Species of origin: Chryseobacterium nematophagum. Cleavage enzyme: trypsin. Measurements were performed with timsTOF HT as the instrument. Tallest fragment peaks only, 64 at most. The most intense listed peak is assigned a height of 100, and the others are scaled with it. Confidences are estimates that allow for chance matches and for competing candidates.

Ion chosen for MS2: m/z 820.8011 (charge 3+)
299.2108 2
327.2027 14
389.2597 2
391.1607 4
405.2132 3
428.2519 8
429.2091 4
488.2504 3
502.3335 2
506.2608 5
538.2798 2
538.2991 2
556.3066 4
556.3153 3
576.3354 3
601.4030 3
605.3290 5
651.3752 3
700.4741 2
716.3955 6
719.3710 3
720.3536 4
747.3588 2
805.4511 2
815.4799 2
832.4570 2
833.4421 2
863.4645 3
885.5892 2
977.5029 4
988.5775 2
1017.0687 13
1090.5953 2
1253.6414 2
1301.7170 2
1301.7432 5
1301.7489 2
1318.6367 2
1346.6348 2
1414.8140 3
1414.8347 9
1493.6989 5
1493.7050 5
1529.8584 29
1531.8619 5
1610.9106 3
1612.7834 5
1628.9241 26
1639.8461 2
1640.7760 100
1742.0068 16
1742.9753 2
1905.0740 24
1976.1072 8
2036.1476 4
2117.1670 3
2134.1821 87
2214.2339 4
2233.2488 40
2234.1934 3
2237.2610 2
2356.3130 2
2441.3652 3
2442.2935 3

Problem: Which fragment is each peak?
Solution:
  502.3335 y4
  601.4030 y5 +V
  700.4741 y6 +V
  885.5892 y8 +GK
  1301.7432 y12
  651.3752 y12^2+
  1414.8347 y13 +I
  1529.8584 y14 +N[+0.9840]
  1628.9241 y15 +V
  1742.0068 y16 +L
  1905.0740 y17 +Y
  1976.1072 y18 +A
  1017.0687 y19^2+ +G
  2134.1821 y20 +T
  2233.2488 y21 +V
  327.2027 b3 +NLV
  428.2519 b4 +T
  556.3066 b6 +GA
  719.3710 b7 +Y
  832.4570 b8 +L
  1610.9106 y15-H2O
  2117.1670 y20-NH3
  538.2991 b6-H2O
  299.2108 a3
  405.2132 internal-GAYL

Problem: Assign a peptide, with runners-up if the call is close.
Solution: NLVTGAYLVN[+0.9840]ITDEAGKVVLNKK, 0.99

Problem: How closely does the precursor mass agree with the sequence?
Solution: Taking 820.7951 as the calculated m/z, the error equals +7.3 ppm.